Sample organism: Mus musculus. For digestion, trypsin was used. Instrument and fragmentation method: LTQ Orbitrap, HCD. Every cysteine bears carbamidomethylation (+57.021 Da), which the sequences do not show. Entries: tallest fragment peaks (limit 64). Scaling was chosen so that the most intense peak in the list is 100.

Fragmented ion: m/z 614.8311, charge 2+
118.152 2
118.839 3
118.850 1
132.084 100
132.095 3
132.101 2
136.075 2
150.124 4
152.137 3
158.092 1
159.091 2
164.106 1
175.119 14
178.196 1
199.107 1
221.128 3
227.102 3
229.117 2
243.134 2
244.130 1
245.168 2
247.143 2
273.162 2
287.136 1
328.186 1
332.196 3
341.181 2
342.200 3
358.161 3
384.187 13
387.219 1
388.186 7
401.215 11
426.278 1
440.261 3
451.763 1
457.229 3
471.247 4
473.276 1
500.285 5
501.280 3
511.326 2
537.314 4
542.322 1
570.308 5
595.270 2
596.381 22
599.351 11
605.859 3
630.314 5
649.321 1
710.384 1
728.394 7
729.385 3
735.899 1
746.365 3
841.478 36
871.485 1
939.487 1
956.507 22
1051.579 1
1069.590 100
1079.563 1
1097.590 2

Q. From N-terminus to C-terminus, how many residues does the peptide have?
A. Its length is 10 residues.

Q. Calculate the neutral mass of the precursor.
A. 1227.648 Da, where the mass equals 2 times (m/z − 1.00728).

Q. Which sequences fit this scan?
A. [Dimethyl]-MLDLEVVPER (0.90)

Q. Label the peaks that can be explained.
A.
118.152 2 ?
118.839 3 ?
118.850 1 ?
132.084 100 a1
132.095 3 ?
132.101 2 ?
136.075 2 ?
150.124 4 ?
152.137 3 ?
158.092 1 y1-NH3
159.091 2 ?
164.106 1 ?
175.119 14 y1
178.196 1 ?
199.107 1 internal PE-CO
221.128 3 ?
227.102 3 internal PE
229.117 2 internal LD
243.134 2 internal LE
244.130 1 ?
245.168 2 a2
247.143 2 ?
273.162 2 b2
287.136 1 y2-NH3
328.186 1 internal EVV
332.196 3 ?
341.181 2 ?
342.200 3 internal LDL
358.161 3 internal DLE
384.187 13 y3-NH3
387.219 1 ?
388.186 7 b3
401.215 11 y3
426.278 1 ?
440.261 3 ?
451.763 1 ?
457.229 3 internal DLEV
471.247 4 internal LDLE
473.276 1 ?
500.285 5 y4
501.280 3 ?
511.326 2 ?
537.314 4 ?
542.322 1 ?
570.308 5 ?
595.270 2 ?
596.381 22 ?
599.351 11 y5
605.859 3 ?
630.314 5 b5
649.321 1 ?
710.384 1 y6-H2O
728.394 7 y6
729.385 3 b6
735.899 1 ?
746.365 3 ?
841.478 36 y7
871.485 1 ?
939.487 1 y8-NH3
956.507 22 y8
1051.579 1 y9-H2O
1069.590 100 y9
1079.563 1 ?
1097.590 2 ?